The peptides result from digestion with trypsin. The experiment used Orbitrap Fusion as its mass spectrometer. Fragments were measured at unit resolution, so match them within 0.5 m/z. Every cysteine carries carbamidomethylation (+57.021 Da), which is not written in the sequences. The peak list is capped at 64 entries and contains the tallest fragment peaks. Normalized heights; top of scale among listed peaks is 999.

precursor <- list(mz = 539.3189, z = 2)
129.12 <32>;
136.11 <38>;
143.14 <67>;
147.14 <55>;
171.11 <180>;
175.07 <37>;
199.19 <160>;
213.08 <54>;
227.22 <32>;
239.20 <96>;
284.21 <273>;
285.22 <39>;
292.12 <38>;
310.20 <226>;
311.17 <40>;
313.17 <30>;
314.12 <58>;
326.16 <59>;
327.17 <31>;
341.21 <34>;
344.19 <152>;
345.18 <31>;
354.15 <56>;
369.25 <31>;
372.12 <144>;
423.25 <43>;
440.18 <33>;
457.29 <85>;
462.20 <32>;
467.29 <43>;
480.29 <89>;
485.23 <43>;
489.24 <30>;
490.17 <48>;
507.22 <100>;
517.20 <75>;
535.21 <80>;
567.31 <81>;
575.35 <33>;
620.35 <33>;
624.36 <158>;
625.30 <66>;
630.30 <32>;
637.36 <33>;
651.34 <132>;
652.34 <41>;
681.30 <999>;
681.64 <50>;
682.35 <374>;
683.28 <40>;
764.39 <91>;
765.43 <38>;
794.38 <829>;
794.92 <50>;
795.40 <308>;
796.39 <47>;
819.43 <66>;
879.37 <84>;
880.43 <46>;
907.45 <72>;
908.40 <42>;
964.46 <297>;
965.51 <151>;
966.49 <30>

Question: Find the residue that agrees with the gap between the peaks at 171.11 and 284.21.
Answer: Observed 113.10, residue mass 113.08, matched to leucine or isoleucine (L/I).

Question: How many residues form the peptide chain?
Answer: Residue count: 11.

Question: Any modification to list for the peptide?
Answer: No, there is none to report.

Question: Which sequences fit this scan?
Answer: IGIIGGSGLYK
Reliability: 0.99
Next best: none close

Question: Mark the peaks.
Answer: 147.14 y1; 310.20 y2; 423.25 y3; 480.29 y4; 567.31 y5; 624.36 y6; 681.30 y7; 341.21 y7 2+; 794.38 y8; 907.45 y9; 964.46 y10; 171.11 b2; 284.21 b3; 129.12 y1-H2O; 292.12 y2-H2O; 462.20 y4-H2O; 637.36 b8-H2O; 143.14 a2; 369.25 a4; 136.11 Y immonium; 625.30 y6 isotope; 908.40 y9 isotope; 965.51 y10 isotope

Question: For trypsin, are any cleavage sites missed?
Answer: No site was missed.

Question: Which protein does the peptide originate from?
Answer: S-methyl-5'-thioadenosine phosphorylase (mtnP, Q10YC7), residues 6 to 16.